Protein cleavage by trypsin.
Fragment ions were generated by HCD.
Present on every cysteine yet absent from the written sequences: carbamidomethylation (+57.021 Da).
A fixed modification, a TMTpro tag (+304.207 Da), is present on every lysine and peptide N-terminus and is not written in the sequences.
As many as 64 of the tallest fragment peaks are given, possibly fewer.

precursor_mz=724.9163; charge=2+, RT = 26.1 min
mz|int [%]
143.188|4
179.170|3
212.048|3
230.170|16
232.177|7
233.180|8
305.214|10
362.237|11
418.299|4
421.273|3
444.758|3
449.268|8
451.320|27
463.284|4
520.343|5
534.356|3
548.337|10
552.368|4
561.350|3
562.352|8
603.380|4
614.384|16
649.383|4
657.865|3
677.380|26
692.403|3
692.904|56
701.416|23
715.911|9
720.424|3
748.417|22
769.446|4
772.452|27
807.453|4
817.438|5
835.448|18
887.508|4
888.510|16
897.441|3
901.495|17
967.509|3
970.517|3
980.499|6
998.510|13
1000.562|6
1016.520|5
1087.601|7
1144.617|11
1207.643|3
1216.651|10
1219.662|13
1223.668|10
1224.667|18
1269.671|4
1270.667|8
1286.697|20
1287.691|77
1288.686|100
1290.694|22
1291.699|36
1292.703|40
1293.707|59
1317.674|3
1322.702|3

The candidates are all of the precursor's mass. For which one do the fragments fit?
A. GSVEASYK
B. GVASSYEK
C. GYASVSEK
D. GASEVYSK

Answer: A (GSVEASYK).

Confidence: 99%
What each peak is:
451.320 → y1+
614.384 → y2+
701.416 → y3+
772.452 → y4+
901.495 → y5+
1000.562 → y6+
1087.601 → y7+
362.237 → b1+
449.268 → b2+
548.337 → b3+
677.380 → b4+
748.417 → b5+
835.448 → b6+
998.510 → b7+
817.438 → b6-H2O+
980.499 → b7-H2O+
421.273 → a2+
520.343 → a3+
649.383 → a4+
720.424 → a5+
807.453 → a6+
970.517 → a7+
715.911 → precursor-H2O++
305.214 → tag ion